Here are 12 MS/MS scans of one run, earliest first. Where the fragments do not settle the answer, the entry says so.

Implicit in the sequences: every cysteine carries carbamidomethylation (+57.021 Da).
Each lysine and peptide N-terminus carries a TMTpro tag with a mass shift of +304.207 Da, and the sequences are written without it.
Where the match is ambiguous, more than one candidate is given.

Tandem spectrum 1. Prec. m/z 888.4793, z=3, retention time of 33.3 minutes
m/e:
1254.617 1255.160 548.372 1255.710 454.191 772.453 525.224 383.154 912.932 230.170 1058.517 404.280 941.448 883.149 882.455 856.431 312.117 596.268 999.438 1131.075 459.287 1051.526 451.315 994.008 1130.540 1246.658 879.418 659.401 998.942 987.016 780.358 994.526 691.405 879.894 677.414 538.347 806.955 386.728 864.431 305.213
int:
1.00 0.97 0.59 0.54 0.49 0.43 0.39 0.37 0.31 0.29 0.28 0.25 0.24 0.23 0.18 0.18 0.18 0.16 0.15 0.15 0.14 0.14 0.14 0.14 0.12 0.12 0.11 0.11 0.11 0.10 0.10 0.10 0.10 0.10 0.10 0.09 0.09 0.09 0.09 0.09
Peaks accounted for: [(451.315, "y1"), (548.372, "y2"), (677.414, "y3"), (806.955, "y10 2+"), (987.016, "y14 2+"), (404.280, "b1"), (691.405, "b4"), (1051.526, "b8"), (994.008, "b15 2+"), (1058.517, "b16 2+"), (659.401, "y3-H2O"), (882.455, "prec-H2O 3+"), (305.213, "cleaved tag")]
Proposed peptides: {"VGTESGSESGSSNAKEPK": "likely"}

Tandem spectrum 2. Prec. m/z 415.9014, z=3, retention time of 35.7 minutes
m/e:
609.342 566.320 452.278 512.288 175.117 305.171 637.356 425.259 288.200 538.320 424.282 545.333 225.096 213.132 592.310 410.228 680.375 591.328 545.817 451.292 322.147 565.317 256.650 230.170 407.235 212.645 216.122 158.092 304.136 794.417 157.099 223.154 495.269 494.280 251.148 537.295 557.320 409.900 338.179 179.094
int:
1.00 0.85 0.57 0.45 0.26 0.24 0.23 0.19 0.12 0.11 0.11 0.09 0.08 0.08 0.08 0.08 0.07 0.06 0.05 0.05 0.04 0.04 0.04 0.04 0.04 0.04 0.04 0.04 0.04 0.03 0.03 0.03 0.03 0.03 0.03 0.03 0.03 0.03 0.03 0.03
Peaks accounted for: [(175.117, "y1"), (288.200, "y2"), (425.259, "y3"), (213.132, "y3 2+"), (512.288, "y4"), (256.650, "y4 2+"), (609.342, "y5"), (305.171, "y5 2+"), (680.375, "y6"), (794.417, "y7"), (452.278, "b1"), (566.320, "b2"), (637.356, "b3"), (158.092, "y1-NH3"), (494.280, "y4-H2O"), (591.328, "y5-H2O"), (592.310, "y5-NH3"), (424.282, "a1"), (538.320, "a2"), (409.900, "prec-H2O 3+"), (410.228, "prec-NH3 3+"), (223.154, "int HI-CO"), (225.096, "int SH"), (251.148, "int HI"), (304.136, "int PSH-H2O"), (322.147, "int PSH"), (338.179, "int SHI")]
Proposed peptides: {"FNAPSHIR": "near certain"}
Modified residues: only the fixed ones; Mass error: -10.2 ppm; Bonds covered: 7 of 7; Order not shown by the fragments: none

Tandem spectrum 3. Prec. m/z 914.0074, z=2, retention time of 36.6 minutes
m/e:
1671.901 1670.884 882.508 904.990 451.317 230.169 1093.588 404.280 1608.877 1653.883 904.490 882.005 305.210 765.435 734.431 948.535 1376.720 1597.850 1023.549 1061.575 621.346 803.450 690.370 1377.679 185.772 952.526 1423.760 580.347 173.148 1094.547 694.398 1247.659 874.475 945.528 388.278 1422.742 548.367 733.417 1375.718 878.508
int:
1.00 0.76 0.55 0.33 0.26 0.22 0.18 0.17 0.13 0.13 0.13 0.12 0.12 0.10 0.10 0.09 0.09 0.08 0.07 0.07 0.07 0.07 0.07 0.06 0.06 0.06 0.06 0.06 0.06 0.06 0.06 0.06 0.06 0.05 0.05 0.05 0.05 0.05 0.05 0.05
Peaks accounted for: [(451.317, "y1"), (694.398, "y3"), (765.435, "y4"), (878.508, "y5"), (1422.742, "y10"), (404.280, "b1"), (733.417, "b4"), (1061.575, "b7"), (1375.718, "b10"), (904.490, "prec-H2O 2+"), (904.990, "prec-NH3 2+"), (305.210, "cleaved tag"), (1376.720, "b10 13C")]
Proposed peptides: {"VSQNSQLANEK with an M+1 precursor": "near certain"}
Modified residues: only the fixed ones; Bonds covered: 6 of 10; Order not shown by the fragments: S2-N4, S5-Q6, N9-E10

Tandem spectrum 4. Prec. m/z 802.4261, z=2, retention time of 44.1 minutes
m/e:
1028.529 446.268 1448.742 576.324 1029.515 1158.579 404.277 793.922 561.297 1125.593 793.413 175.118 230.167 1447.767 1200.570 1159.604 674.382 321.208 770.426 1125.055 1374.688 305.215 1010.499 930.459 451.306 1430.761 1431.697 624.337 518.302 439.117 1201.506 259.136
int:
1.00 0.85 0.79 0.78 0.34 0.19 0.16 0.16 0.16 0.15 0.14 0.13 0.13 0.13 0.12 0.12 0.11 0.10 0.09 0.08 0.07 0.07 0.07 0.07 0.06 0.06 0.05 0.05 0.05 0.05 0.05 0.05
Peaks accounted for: [(175.118, "y1"), (446.268, "y4"), (561.297, "y5"), (674.382, "y6"), (1028.529, "y9"), (1200.570, "y11"), (404.277, "b1"), (576.324, "b3"), (930.459, "b6"), (1158.579, "b8"), (259.136, "y2-NH3"), (1010.499, "y9-H2O"), (793.413, "prec-H2O 2+"), (793.922, "prec-NH3 2+")]
Proposed peptides: {"VGDPQELN(deam)GITR": "near certain"}
Modified residues: deamidation on N8; Mass error: -10.1 ppm; Bonds covered: 6 of 11; Taxon: Homo sapiens; Order not shown by the fragments: G2-D3, P4-E6, G9-T11

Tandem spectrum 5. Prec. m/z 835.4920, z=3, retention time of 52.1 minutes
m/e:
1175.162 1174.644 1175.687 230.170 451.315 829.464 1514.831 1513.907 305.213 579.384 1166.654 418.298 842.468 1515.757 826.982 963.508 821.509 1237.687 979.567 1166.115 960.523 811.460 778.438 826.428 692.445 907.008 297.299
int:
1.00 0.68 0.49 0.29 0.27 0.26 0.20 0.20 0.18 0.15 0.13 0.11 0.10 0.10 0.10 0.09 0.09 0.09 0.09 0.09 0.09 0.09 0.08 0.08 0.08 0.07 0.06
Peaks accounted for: [(451.315, "y1"), (579.384, "y2"), (692.445, "y3"), (979.567, "y11 2+"), (418.298, "b1"), (960.523, "b6"), (778.438, "b8 2+"), (842.468, "b9 2+"), (829.464, "prec-NH3 3+"), (305.213, "cleaved tag")]
Proposed peptides: {"LQGEVEKYQQLQK with an M+1 precursor": "very likely"}
Modified residues: only the fixed ones; Bonds covered: 8 of 12; Order not shown by the fragments: G3-E6, K7-Y8

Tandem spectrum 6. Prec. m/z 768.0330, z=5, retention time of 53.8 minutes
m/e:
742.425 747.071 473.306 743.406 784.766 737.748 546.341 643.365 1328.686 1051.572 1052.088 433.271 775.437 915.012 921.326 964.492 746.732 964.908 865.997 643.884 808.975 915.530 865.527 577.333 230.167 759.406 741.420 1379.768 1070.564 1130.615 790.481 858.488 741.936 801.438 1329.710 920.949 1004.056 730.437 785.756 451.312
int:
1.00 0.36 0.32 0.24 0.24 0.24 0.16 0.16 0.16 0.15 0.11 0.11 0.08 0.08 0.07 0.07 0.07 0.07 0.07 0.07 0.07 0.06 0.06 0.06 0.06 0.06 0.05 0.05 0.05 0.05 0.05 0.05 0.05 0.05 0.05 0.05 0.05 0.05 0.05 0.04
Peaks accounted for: [(451.312, "y1"), (473.306, "y5 2+"), (643.365, "y8 2+"), (742.425, "y10 2+"), (1004.056, "y15 2+"), (433.271, "b1"), (546.341, "b2"), (730.437, "b4"), (858.488, "b6"), (1070.564, "b8"), (808.975, "b10 2+"), (1051.572, "b15 2+"), (747.071, "b16 3+"), (784.766, "b17 3+"), (1379.768, "b21-NH3 2+")]
Proposed peptides: {"QLPSAGPDKNLVTGDHIPTPQDLPQRK with an M+1 precursor": "very likely"}
Modified residues: only the fixed ones; Bonds covered: 13 of 26; Order not shown by the fragments: P3-S4, A5-G6, P7-D8, K9-N10, L11-V12, T13-D15, P18-T19, P20-D22, L23-R26

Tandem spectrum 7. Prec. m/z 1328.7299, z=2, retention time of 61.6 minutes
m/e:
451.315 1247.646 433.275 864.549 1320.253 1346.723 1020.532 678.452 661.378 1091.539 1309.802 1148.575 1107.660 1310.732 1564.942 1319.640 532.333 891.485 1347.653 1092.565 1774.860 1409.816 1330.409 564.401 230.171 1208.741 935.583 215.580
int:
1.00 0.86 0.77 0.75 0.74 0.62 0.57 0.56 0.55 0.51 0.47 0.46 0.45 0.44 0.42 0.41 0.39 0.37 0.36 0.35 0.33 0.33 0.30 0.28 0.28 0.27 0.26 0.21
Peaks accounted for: [(451.315, "y1"), (564.401, "y2"), (678.452, "y3"), (864.549, "y5"), (935.583, "y6"), (1107.660, "y8"), (1564.942, "y13"), (433.275, "b1"), (532.333, "b2"), (661.378, "b3"), (891.485, "b5"), (1020.532, "b6"), (1091.539, "b7"), (1148.575, "b8"), (1247.646, "b9"), (1346.723, "b10")]
Proposed peptides: {"QVETEEAGVVTTATASVNLK with an M+1 precursor": "near certain"}
Modified residues: only the fixed ones; Bonds covered: 15 of 19; Taxon: Homo sapiens; Order not shown by the fragments: T4-E5, A13-T14, S16-V17

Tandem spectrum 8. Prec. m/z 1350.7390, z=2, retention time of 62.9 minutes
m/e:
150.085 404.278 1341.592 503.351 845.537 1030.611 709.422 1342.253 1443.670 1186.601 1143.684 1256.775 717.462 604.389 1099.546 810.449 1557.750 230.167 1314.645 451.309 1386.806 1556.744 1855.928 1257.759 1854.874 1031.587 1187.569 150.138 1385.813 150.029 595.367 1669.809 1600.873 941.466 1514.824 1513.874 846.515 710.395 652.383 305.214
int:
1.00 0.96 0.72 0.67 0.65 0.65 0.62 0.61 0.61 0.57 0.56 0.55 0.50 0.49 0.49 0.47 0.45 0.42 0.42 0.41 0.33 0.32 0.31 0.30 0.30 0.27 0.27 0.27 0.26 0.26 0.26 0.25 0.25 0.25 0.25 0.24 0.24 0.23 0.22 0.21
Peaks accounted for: [(451.309, "y1"), (595.367, "y3"), (652.383, "y4"), (709.422, "y5"), (810.449, "y6"), (1099.546, "y9"), (1186.601, "y10"), (1314.645, "y11"), (1443.670, "y12"), (1556.744, "y13"), (404.278, "b1"), (503.351, "b2"), (604.389, "b3"), (717.462, "b4"), (845.537, "b5"), (1030.611, "b7"), (1143.684, "b8"), (1256.775, "b9"), (1385.813, "b10"), (1513.874, "b11"), (1600.873, "b12"), (1386.806, "b10 13C"), (1557.750, "y13 13C")]
Proposed peptides: {"VVTLQGQIIEQSGTMTGGGSK with an M+1 precursor": "near certain"}
Modified residues: only the fixed ones; Bonds covered: 16 of 20; Order not shown by the fragments: G6-Q7, G13-M15, G19-S20

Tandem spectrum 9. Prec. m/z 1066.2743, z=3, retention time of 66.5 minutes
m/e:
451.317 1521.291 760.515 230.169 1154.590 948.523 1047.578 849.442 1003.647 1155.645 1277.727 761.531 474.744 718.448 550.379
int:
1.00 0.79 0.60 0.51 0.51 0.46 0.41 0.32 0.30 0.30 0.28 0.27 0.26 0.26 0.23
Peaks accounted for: [(451.317, "y1"), (550.379, "y2"), (760.515, "y4"), (718.448, "y7 2+"), (849.442, "b5"), (1047.578, "b7")]
Proposed peptides: {"QSEAEVVTEIQLEKDQPLVK with an M+1 precursor": "very likely"}
Modified residues: only the fixed ones; Bonds covered: 6 of 19; Taxon: Homo sapiens; Order not shown by the fragments: Q1-E5, T8-E13, K14-Q16, P17-L18

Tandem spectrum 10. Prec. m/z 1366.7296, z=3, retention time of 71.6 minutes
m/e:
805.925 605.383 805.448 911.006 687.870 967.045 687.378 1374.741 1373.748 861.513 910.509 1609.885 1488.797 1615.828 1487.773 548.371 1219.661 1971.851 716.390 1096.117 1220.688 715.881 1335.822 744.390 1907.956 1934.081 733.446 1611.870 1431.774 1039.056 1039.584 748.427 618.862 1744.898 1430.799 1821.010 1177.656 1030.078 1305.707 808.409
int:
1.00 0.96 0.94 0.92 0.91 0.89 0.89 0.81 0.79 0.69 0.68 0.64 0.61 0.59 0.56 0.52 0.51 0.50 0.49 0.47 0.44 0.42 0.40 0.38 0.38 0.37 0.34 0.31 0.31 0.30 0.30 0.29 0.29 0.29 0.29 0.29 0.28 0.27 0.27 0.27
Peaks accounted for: [(548.371, "y2"), (605.383, "y3"), (733.446, "y4"), (861.513, "y6"), (1219.661, "y10"), (1373.748, "y12"), (687.378, "y12 2+"), (1430.799, "y13"), (715.881, "y13 2+"), (1487.773, "y14"), (744.390, "y14 2+"), (1615.828, "y16"), (1039.056, "y20 2+"), (1335.822, "b6"), (748.427, "b7 2+"), (805.925, "b8 2+"), (1821.010, "b10"), (911.006, "b10 2+"), (1934.081, "b11"), (1039.584, "b13 2+"), (1096.117, "b14 2+"), (1177.656, "b15 2+"), (1305.707, "b18 2+"), (1374.741, "y12 13C")]
Proposed peptides: {"KELEQVCN(deam)PIISGLYQGAGGPGPGGFGAQGPK with an M+1 precursor": "toss-up", "KELEQVCNPIISGLYQ(deam)GAGGPGPGGFGAQGPK with an M+1 precursor": "long shot", "KELEQVCNPIISGLYQGAGGPGPGGFGAQGPK with an M+2 precursor": "long shot"}
Taxon: Homo sapiens

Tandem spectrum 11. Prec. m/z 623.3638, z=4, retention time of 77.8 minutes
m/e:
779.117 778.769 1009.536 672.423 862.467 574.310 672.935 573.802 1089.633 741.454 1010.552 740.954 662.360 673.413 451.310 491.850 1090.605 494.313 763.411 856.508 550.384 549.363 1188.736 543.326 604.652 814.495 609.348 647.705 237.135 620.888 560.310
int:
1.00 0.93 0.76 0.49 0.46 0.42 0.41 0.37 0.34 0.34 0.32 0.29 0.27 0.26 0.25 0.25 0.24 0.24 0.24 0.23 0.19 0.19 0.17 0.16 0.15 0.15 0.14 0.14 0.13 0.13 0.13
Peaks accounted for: [(451.310, "y1"), (550.384, "y2"), (491.850, "y3 2+"), (549.363, "y4 2+"), (672.423, "y6 2+"), (740.954, "y7 2+"), (494.313, "y7 3+"), (814.495, "y8 2+"), (543.326, "y8 3+"), (662.360, "b3"), (763.411, "b4"), (862.467, "b5"), (1009.536, "b6"), (573.802, "b7 2+"), (237.135, "int HV"), (741.454, "y7 2+ 13C")]
Proposed peptides: {"IEDTVFHVFDKVK with an M+1 precursor": "near certain"}
Modified residues: only the fixed ones; Bonds covered: 9 of 12; Order not shown by the fragments: I1-D3, V8-F9

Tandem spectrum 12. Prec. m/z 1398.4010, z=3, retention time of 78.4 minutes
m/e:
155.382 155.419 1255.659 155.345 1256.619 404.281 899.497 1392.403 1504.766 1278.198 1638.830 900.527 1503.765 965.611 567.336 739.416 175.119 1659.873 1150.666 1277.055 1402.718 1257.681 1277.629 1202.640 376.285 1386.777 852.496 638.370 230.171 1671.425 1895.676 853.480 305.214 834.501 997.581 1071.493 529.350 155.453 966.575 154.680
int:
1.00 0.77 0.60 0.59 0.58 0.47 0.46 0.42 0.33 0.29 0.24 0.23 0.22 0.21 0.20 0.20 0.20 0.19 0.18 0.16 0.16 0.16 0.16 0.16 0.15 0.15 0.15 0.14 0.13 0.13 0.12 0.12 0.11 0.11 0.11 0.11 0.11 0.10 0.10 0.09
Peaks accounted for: [(175.119, "y1"), (529.350, "y4"), (1255.659, "y11"), (1402.718, "y12"), (1503.765, "y13"), (1659.873, "y15"), (404.281, "b1"), (567.336, "b2"), (638.370, "b3"), (739.416, "b4"), (852.496, "b5"), (965.611, "b6"), (1150.666, "b8"), (1638.830, "b13"), (1202.640, "b17 2+"), (834.501, "b5-H2O"), (1257.681, "b18-H2O 2+"), (376.285, "a1"), (305.214, "cleaved tag"), (1504.766, "y13 13C")]
Proposed peptides: {"VYATILNAGTNTDGFKEQGVTFPSGDIQEQLIR with an M+2 precursor": "very likely"}
Modified residues: only the fixed ones; Bonds covered: 15 of 32; Taxon: Homo sapiens; Order not shown by the fragments: N7-A8, G9-D13, G14-E17, G19-V20, P23-E29, Q30-I32

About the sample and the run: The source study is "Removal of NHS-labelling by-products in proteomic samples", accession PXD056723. The study's record names Homo sapiens and Bos taurus. Experimental condition: strain: Expi293; material: cell line tryptic peptides; treatment: Tris quench. The proteins had been digested by trypsin. Spectra from Orbitrap Ascend, fragmentation method HCD.